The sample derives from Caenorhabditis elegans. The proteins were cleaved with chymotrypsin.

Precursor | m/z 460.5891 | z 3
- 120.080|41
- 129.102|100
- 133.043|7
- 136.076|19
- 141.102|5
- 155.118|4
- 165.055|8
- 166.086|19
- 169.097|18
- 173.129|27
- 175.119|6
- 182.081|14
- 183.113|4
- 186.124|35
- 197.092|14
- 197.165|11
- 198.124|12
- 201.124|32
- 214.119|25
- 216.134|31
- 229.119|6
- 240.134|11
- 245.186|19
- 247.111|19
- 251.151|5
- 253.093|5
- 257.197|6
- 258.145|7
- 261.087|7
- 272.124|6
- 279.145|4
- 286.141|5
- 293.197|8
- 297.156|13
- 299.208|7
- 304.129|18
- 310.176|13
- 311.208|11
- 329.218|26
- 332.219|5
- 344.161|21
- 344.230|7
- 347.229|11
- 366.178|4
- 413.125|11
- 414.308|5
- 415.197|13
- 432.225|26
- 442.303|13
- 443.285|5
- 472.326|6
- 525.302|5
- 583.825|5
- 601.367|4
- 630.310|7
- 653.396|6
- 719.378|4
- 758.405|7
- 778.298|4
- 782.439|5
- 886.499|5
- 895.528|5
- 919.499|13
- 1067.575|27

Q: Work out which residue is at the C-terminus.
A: It is tyrosine (Y).

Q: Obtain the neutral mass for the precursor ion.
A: 1378.745 Da, obtained as 3 × (m/z − 1.00728).

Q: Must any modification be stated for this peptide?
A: Modifications to report: none.

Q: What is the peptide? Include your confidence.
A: VNVGDLEKSKKY
Chance of being right: 99%

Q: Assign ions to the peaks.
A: 186.124 a2+ | 1067.575 y9+ | 214.119 b2+ | 136.076 immonium Y | 182.081 y1+ | 197.092 b2-NH3+ | 310.176 y2+ | 344.230 int. KSK | 653.396 y5+ | 272.124 int. VGD | 472.326 int. KSKK | 583.825 y10++ | 782.439 y6+ | 286.141 int. GDL | 895.528 y7+ | 525.302 y4+

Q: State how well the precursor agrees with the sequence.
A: The error is -0.1 ppm, given a calculated m/z of 460.5892.

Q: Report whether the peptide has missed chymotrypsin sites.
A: 1, namely after L6.

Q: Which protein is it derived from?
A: Glyoxalase 1 (glod-4, Q09253), residues 138 to 149.

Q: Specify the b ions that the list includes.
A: b2.